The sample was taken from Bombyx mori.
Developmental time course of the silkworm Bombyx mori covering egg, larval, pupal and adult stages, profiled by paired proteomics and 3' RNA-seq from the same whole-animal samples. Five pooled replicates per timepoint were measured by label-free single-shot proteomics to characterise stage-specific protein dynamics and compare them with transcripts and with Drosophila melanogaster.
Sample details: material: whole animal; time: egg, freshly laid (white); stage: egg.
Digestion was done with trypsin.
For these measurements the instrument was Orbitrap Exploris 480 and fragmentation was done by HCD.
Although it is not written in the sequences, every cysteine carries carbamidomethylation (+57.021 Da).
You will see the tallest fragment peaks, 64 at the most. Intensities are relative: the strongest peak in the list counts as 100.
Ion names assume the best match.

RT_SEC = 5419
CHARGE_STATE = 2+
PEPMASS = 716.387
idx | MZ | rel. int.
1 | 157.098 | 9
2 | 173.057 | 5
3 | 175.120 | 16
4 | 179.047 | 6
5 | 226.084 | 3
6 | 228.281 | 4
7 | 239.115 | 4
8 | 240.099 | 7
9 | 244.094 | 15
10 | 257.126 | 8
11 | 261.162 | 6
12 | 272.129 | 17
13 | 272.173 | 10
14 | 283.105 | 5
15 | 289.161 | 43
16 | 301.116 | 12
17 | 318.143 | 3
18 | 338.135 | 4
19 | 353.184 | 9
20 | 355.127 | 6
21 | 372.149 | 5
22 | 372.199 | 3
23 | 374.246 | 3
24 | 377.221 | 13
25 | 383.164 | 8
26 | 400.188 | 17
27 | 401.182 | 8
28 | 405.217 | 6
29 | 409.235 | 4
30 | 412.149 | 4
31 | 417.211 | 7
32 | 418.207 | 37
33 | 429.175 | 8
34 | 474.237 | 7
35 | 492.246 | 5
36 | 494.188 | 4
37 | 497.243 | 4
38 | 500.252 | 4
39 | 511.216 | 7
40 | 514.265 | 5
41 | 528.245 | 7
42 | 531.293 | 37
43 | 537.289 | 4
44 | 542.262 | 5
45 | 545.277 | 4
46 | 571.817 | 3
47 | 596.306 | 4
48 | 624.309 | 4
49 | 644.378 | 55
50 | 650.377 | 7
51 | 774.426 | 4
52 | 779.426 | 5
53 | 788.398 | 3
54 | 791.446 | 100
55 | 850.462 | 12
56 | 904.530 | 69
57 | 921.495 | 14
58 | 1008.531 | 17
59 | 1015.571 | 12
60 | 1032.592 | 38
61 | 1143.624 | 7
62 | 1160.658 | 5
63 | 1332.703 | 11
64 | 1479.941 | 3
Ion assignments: y1 175.120, y2 289.161, y3 418.207, y4 531.293, y5 644.378, y6 791.446, y7 904.530, y8 1032.592, y9 1160.658, y11 1332.703, b2 157.098, b3 272.129, b4 400.188, b5 528.245, b7 788.398, b10 1143.624, y3-NH3 401.182, y4-NH3 514.265, y6-NH3 774.426, y8-NH3 1015.571, b4-NH3 383.164, b5-NH3 511.216, b6-NH3 624.309, a5 500.252, int. GD 173.057, int. DQ 244.094, int. QQ 257.126, int. LF 261.162, int. GDQ 301.116, int. LFL 374.246, int. GDQQ 429.175
Candidate peptides:
  VGDQQLFLIENR - 0.99
PTMs: none
Chemical formula: C63H102N18O20
Calculated monoisotopic mass: 1430.7518 Da
Matched intensity: 74%
Bond coverage: 11 of 11
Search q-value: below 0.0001
Measured neutral mass: 1430.759 Da
Stretches of unproven order: none